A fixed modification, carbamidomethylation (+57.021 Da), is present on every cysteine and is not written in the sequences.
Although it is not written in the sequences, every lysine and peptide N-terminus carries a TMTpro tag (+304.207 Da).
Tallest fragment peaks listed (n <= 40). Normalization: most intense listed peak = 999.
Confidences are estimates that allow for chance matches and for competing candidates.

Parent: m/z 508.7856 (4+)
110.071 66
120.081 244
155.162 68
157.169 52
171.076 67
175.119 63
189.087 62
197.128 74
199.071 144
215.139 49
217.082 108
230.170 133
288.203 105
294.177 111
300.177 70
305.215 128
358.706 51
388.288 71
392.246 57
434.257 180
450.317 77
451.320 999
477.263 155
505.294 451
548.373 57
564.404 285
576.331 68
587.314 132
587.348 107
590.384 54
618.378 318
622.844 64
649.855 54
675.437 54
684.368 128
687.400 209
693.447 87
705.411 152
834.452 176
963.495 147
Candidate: DGVELTREETFK
How sure: 90%
Modifications: only the fixed ones
Precursor error: -0.0 ppm
Backbone bonds with an ion: 3 of 11
Protein: Myosin-binding protein C, cardiac-type (MYBPC3, Q14896)
Residues: 489-500
Species: Homo sapiens
Neutral mass: 2031.113 Da
Residues whose order the peaks leave open: D1-G2, E4-F11
Peak identities: imm. F (120.081), cleaved tag (305.215), a1 (392.246), y1 (451.320), b2 (477.263), b3 (576.331)
Likely also present: EALSEEIK (3+, m/z 509.64): b2 (505.294), y2 (564.404), b3 (618.378), y3 (693.447), b4 (705.411), b5 (834.452), b6 (963.495)

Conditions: The analysed material came from Homo sapiens. The proteins had been digested by trypsin. Data were collected with HCD fragmentation on Orbitrap Exploris 480.